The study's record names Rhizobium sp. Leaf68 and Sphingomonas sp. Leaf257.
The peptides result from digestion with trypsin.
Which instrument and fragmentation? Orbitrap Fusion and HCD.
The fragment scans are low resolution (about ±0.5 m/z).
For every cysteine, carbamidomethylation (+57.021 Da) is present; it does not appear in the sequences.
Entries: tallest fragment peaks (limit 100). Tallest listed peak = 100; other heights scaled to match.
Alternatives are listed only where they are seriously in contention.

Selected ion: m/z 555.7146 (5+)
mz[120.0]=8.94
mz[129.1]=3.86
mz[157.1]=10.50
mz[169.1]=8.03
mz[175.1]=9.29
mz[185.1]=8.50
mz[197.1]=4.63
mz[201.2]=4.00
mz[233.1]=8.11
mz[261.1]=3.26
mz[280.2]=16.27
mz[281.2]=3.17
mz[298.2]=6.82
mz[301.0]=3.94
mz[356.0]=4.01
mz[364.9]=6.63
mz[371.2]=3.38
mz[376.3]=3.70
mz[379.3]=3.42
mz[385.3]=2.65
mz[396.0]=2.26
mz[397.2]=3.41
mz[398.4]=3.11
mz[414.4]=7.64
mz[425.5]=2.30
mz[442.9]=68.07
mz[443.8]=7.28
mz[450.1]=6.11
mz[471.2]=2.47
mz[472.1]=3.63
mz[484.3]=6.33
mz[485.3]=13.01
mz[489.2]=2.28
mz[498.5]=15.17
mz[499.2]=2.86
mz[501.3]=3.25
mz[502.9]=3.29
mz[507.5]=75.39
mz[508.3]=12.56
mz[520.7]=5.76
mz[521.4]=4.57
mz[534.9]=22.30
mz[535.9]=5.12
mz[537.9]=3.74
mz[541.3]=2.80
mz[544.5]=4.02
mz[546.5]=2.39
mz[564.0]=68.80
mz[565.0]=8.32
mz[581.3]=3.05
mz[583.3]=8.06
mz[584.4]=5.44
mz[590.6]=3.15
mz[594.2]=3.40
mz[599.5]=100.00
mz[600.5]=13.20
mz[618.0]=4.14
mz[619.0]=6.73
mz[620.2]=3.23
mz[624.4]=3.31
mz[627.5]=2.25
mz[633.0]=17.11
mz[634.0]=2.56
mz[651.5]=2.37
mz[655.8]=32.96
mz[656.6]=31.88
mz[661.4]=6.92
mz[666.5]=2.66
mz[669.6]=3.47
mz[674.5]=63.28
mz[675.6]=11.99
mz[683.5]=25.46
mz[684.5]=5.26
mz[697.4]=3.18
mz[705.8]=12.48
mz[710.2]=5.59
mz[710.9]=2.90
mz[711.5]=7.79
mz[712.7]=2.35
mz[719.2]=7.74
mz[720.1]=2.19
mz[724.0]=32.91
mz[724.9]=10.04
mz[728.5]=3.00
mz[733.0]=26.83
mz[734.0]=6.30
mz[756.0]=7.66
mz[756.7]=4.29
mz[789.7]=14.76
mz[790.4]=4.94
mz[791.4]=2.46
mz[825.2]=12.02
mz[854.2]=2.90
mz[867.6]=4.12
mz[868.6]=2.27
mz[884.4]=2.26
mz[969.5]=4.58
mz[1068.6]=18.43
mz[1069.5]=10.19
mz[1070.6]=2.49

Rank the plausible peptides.
LFQDDGRHVPVTVLALEGVQVVARR
Chance of being right: 0.99

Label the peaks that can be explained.
- 120.0: immonium F
- 157.1: y1-H2O
- 175.1: y1
- 233.1: a2
- 261.1: b2
- 371.2: b3-H2O
- 442.9: y8^2
- 485.3: b8^2
- 501.3: y4
- 507.5: y9^2
- 534.9: b9^2
- 583.3: b10^2 or y5-NH3
- 599.5: y11^2
- 633.0: b11^2
- 655.8: y12^2
- 674.5: b12-H2O^2
- 683.5: b12^2
- 705.8: y13^2
- 724.0: b13-H2O^2
- 728.5: y6
- 733.0: b13^2
- 756.0: y14^2
- 789.7: b14^2
- 825.2: b15^2
- 884.4: y8
- 969.5: b8
- 1068.6: b9
- 1069.5: b9 iso1

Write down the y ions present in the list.
y1, y4, y6, y8, y9, y11, y12, y13 and y14.

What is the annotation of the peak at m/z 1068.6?
Peak at m/z 1068.6, assigned b9: the first 9 residues (LFQDDGRHV), charge 1+.